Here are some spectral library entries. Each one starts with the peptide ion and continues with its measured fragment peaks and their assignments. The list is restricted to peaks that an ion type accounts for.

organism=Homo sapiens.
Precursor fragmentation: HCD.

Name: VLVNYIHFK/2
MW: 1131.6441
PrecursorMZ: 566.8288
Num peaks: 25
110.072 33 imm(H)
120.081 20 imm(F)
129.102 17 y1-18
130.086 8 y1-17
136.076 15 imm(Y)
147.113 14 y1
185.165 100 a2
213.160 57 b2
214.118 9 int(VN)
251.150 6 int(IH)
285.134 12 int(HF)
294.181 11 y2
377.181 9 int(VNY)
391.198 4 int(NYI)
431.240 32 y3
460.752 8 y7(2+)
490.266 5 int(LVNY)
528.256 8 int(NYIH)
544.324 11 y4
707.386 17 y5
804.409 5 y6-17
821.429 46 y6
903.476 4 y7-17
920.498 59 y7
1033.582 11 y8
ID confidence: near certain